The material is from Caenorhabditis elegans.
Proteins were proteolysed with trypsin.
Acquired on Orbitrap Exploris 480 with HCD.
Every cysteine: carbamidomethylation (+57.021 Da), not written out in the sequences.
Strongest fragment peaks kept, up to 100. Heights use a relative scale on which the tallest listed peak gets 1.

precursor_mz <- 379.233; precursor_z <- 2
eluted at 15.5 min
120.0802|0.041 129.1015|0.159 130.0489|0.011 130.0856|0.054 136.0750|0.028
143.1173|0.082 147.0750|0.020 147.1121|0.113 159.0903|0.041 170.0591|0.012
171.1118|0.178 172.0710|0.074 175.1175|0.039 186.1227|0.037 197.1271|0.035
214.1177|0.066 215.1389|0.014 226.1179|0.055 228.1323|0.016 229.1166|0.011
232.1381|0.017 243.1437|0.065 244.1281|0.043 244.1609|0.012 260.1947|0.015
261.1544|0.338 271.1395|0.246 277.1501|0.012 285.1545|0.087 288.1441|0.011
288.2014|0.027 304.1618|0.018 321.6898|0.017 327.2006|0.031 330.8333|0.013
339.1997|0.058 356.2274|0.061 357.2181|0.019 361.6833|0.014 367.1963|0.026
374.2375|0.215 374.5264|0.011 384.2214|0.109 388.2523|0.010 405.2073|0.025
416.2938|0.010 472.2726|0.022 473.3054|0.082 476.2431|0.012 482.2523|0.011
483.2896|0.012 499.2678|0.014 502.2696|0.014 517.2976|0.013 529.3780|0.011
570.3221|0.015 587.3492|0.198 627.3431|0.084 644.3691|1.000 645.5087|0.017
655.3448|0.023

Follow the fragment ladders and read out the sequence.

For the precursor at m/z 379.233 in charge state 2+, the neutral mass is 756.451 Da.

y series, read from the C-terminus, starting from water plus a proton (19.018):
y1 147.1121: +128.0943 = K
y2 261.1544: +114.0423 = N
y3 374.2375: +113.0831 = L/I
y4 473.3054: +99.0679 = V
y5 587.3492: +114.0438 = N
y6 644.3691: +57.0199 = G
Going from the last y ion to the whole peptide (MH+): 113.09 = L/I

In the b series, reading runs from the N-terminus and begins at a proton (1.007):
b2 171.1118: +170.1045 = a gap that may be A + V, or G + L/I (this step gives no order)
b3 285.1545: +114.0427 = N
b4 384.2214: +99.0669 = V
From the final b ion to the full peptide (MH+, water subtracted): 355.23 = an unresolved gap

Assigned peptide IGNVINK, theoretical mass 756.449 Da. The masses do not tell L from I, so that choice is not read from the ladders.

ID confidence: 99%
Fragment matches: 147.11 = y1, 261.15 = y2, 374.24 = y3, 473.31 = y4, 587.35 = y5, 644.37 = y6, 171.11 = b2, 285.15 = b3, 384.22 = b4, 129.10 = y1-H2O, 130.09 = y1-NH3, 243.14 = y2-H2O, 244.13 = y2-NH3, 356.23 = y3-H2O, 570.32 = y5-NH3, 627.34 = y6-NH3, 367.20 = b4-NH3, 143.12 = a2, 172.07 = internal-GN, 186.12 = internal-NV-CO, 214.12 = internal-NV, 228.13 = internal-IN, 271.14 = internal-GNV, 327.20 = internal-NVI